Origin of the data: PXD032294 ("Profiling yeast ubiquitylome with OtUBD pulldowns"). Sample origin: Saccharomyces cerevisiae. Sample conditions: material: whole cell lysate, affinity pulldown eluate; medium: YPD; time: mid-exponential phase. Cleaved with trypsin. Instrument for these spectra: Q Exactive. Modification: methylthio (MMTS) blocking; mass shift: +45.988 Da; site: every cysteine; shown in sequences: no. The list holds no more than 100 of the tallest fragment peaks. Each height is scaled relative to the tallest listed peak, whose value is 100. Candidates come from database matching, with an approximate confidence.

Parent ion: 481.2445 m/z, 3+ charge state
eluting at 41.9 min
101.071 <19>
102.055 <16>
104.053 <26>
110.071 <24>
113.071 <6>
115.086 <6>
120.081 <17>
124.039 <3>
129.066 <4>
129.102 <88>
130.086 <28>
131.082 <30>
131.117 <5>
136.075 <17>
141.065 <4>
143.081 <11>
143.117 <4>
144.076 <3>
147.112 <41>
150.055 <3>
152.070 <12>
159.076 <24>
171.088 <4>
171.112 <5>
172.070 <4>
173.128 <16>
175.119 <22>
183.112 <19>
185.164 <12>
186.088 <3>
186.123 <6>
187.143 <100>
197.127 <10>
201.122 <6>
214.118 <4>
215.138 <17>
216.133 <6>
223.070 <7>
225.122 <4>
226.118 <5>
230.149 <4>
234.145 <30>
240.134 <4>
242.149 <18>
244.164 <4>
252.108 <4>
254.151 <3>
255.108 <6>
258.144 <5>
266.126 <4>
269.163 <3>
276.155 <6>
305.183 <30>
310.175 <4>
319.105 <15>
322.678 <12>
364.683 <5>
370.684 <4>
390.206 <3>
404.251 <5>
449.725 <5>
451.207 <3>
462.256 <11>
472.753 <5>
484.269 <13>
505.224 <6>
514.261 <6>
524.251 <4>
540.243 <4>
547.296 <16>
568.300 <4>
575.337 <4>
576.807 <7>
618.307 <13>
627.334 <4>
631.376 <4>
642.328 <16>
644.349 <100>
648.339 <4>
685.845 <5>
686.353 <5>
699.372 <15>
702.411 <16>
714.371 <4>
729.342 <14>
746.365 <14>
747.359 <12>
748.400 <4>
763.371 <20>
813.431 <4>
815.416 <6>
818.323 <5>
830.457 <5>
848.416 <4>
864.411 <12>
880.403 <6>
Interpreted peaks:
147.11 y1
234.15 y2
305.18 y3
404.25 y4
631.38 y6
702.41 y7
484.27 y9^2
576.81 y11^2
642.33 y12^2
685.85 y13^2
159.08 b2
129.10 y1-H2O
130.09 y1-NH3
216.13 y2-H2O
568.30 y11-NH3^2
141.07 b2-H2O
131.08 a2
240.13 VAS-H2O internal
258.14 VAS internal
451.21 ANHQ internal
101.07 immonium Q
104.05 immonium M
110.07 immonium H
686.35 y13^2 iso1
Potential peptides:
  ASMANHQANLVASK [0.99]
Molecular formula: C59H100N20O20S | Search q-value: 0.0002 | Measured neutral mass: 1440.712 Da